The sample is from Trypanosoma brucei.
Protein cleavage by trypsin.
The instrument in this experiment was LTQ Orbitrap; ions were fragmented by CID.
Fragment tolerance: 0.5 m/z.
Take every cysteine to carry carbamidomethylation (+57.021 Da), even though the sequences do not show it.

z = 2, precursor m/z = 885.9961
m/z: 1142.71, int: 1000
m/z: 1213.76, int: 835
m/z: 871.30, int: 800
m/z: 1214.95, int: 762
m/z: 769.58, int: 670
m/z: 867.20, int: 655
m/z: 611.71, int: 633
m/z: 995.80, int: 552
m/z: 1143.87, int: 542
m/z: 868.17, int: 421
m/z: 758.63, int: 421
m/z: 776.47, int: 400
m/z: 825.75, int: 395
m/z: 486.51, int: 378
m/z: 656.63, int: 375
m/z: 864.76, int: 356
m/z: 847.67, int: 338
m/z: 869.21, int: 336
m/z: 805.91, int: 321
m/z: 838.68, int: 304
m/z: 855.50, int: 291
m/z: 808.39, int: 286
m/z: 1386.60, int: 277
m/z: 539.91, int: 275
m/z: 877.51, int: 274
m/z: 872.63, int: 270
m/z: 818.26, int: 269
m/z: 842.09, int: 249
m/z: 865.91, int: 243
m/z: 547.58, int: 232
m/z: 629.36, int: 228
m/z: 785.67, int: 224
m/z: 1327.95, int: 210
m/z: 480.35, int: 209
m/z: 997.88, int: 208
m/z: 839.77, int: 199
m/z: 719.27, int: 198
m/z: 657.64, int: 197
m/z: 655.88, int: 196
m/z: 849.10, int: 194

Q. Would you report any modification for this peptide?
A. Yes - oxidation on M1.

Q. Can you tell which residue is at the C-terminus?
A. R (arginine).

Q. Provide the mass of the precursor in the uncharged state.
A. From (m/z − 1.00728) × 2 we get 1769.978 Da.

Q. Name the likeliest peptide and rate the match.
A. M[Oxidation]SPILAFLPEVATPLR
ID confidence: 0.99
Alternative assignments: none close

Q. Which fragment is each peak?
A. 1142.71 -> y10 | 1213.76 -> y11 | 1214.95 -> y11 isotope | 995.80 -> y9 | 1143.87 -> y10 isotope | 758.63 -> b7-H2O | 776.47 -> b7 | 486.51 -> y4 | 656.63 -> y6 | 629.36 -> b6 | 785.67 -> y7 | 657.64 -> y6 isotope